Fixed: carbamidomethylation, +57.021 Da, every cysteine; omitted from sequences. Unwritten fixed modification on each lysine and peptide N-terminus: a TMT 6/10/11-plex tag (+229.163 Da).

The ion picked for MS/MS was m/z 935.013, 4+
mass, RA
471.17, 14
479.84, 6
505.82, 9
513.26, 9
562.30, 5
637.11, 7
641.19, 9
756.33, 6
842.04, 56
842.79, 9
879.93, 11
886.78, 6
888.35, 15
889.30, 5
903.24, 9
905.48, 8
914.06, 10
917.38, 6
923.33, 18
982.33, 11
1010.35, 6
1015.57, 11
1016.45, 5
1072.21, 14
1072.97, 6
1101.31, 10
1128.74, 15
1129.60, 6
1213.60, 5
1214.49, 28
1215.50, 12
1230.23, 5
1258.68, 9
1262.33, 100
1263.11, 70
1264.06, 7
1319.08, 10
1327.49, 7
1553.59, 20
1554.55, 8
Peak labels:
| m/z | ion |
|---|---|
| 471.17 | b7 2+ |
| 513.26 | b3 |
| 637.11 | y12 2+ |
| 641.19 | b4 |
| 756.33 | b5 |
| 842.04 | y23 3+ |
| 923.33 | b7-H2O |
| 1015.57 | y18 2+ |
| 1072.21 | y19 2+ |
| 1101.31 | b8 |
| 1128.74 | y20 2+ |
| 1213.60 | y22 2+ |
| 1214.49 | b9 |
| 1215.50 | b9 iso1 |
| 1262.33 | y23 2+ |
| 1319.08 | y24 2+ |
Putative peptide: AIVQDQGCLPGLILFM[+15.9949]DHPNPPVVHSALLALR
Estimated probability: 90%
PTMs: oxidation on M16 | Protein's organism: Homo sapiens | Observed mass: 3736.023 Da

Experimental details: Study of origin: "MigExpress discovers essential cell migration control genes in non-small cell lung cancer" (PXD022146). The sample was taken from Homo sapiens. Sample conditions: material: cultured cells (cell lysate); medium: RPMI with 10% FBS. The digest was prepared with trypsin. Which instrument and fragmentation? Orbitrap Fusion Lumos and CID. Fragment masses are of low resolution, good to about 0.5 m/z.